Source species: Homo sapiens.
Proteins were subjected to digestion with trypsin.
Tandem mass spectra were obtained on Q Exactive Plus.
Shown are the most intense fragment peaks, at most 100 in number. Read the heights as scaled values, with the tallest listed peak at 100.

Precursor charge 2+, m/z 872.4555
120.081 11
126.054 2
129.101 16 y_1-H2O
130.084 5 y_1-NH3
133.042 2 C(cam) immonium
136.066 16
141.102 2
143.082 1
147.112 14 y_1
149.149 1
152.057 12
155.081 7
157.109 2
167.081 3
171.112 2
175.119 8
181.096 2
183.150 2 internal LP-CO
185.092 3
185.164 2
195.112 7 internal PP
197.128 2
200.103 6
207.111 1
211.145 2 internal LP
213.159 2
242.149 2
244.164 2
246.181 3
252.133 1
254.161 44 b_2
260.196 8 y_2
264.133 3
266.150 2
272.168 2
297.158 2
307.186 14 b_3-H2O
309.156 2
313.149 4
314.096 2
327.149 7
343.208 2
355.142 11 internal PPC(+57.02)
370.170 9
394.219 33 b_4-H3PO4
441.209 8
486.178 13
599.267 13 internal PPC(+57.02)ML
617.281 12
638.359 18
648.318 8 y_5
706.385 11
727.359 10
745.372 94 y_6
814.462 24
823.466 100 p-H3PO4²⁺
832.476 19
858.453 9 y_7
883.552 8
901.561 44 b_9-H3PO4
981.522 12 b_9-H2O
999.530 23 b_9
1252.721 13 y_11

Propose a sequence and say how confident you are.
1) RPAS(+79.97)PALLLPPC(+57.02)MLK (confidence 0.99)

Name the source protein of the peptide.
Transcription factor IIIB 50 kDa subunit (BRF2, Q9HAW0), residues 350 to 364.